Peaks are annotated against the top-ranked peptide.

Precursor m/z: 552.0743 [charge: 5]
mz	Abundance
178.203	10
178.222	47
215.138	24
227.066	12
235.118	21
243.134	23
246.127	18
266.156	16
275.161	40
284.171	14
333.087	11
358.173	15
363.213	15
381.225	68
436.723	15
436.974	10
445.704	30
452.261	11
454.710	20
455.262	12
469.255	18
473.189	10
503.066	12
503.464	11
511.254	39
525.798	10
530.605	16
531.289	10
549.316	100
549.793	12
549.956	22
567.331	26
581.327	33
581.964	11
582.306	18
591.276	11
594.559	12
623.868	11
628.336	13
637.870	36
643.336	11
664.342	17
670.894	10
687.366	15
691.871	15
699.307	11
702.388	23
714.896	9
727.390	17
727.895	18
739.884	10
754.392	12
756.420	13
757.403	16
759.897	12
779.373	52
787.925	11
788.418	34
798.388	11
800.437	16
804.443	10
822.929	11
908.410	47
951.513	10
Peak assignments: y2 = 284.171 | y3 = 381.225 | y4 = 452.261 | y5 = 549.316 | y5++ = 275.161 | y6 = 664.342 | y7 = 779.373 | y8 = 908.410 | y8++ = 454.710 | y9++ = 511.254 | y10++ = 591.276 | b3 = 358.173 | b7 = 951.513 | b9++ = 581.327 | b10++ = 637.870 | b11++ = 702.388 | b12++ = 759.897 | b13++ = 788.418 | y3-H2O = 363.213 | y8-H2O++ = 445.704 | b4-H2O = 582.306 | int TL = 215.138 | int HP = 235.118 | int LE = 243.134 | int DGC[Carbamidomethyl] = 333.087 | int IEDD = 473.189
Sequences that fit:
* M[Oxidation]PLK[GG]TLHPLLEDGC[Carbamidomethyl]IEDDPAPHK, near certain, 99%
Chemical formula: C119H190N32O39S2 | Explained intensity: 58% | Bond coverage: 15 of 22 | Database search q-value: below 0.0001 | Protein match: E3 ubiquitin-protein ligase RNF213 (RNF213, Q63HN8)

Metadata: Sample origin: Homo sapiens. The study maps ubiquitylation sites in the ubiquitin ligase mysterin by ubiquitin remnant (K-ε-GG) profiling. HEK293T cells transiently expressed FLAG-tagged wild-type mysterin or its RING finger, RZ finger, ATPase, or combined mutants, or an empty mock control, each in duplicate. Conditions of this sample: strain: HEK293T; material: cells; genotype: mysterin ATPase mutant (K2426A/K2775A) overexpression; extract: K-ε-GG ubiquitin remnant peptide enrichment. Digestion of the proteins employed trypsin. Spectra were recorded on Orbitrap Fusion Lumos using HCD fragmentation.